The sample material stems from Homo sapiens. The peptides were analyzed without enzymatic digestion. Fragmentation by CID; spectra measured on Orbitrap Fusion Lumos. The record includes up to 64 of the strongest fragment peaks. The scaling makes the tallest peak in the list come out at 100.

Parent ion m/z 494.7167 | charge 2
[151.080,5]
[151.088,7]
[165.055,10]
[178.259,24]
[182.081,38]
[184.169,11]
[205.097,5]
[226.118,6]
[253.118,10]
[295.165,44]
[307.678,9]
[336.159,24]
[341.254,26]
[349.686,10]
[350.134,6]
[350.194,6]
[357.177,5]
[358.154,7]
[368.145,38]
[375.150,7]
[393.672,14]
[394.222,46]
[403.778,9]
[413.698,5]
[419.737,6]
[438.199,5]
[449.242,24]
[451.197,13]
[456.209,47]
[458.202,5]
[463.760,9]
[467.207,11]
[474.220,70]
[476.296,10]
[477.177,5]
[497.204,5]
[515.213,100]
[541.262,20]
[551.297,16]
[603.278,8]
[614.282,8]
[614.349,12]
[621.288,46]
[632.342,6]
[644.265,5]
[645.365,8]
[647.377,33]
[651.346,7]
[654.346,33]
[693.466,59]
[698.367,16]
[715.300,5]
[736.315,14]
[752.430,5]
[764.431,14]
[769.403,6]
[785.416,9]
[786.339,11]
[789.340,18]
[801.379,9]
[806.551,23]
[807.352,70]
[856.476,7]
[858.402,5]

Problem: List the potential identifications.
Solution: SEASVFDAY
Probability correct: 99%
Alternatives: n/a

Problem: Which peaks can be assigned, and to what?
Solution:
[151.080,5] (none)
[151.088,7] (none)
[165.055,10] (none)
[178.259,24] (none)
[182.081,38] (y(1))
[184.169,11] (none)
[205.097,5] (none)
[226.118,6] (none)
[253.118,10] (y(2))
[295.165,44] (none)
[307.678,9] (none)
[336.159,24] (none)
[341.254,26] (none)
[349.686,10] (none)
[350.134,6] (y(3)-H2O)
[350.194,6] (none)
[357.177,5] (none)
[358.154,7] (none)
[368.145,38] (y(3))
[375.150,7] (b(4))
[393.672,14] (none)
[394.222,46] (none)
[403.778,9] (none)
[413.698,5] (none)
[419.737,6] (none)
[438.199,5] (none)
[449.242,24] (none)
[451.197,13] (none)
[456.209,47] (b(5)-H2O)
[458.202,5] (none)
[463.760,9] (none)
[467.207,11] (none)
[474.220,70] (b(5))
[476.296,10] (none)
[477.177,5] (none)
[497.204,5] (y(4)-H2O)
[515.213,100] (y(4))
[541.262,20] (none)
[551.297,16] (none)
[603.278,8] (b(6)-H2O)
[614.282,8] (y(5))
[614.349,12] (none)
[621.288,46] (b(6))
[632.342,6] (none)
[644.265,5] (none)
[645.365,8] (none)
[647.377,33] (none)
[651.346,7] (none)
[654.346,33] (none)
[693.466,59] (none)
[698.367,16] (none)
[715.300,5] (none)
[736.315,14] (b(7))
[752.430,5] (none)
[764.431,14] (none)
[769.403,6] (none)
[785.416,9] (none)
[786.339,11] (none)
[789.340,18] (b(8)-H2O)
[801.379,9] (none)
[806.551,23] (none)
[807.352,70] (b(8))
[856.476,7] (none)
[858.402,5] (none)

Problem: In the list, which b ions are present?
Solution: b4, b5, b6, b7 and b8.

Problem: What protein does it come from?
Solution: Small ribosomal subunit protein eS26 (RPS26, P62854), residues 54 to 62.

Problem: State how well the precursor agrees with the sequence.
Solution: Calculation gives m/z 494.7165, hence an error of +0.3 ppm.

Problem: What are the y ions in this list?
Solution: y1, y2, y3, y4 and y5.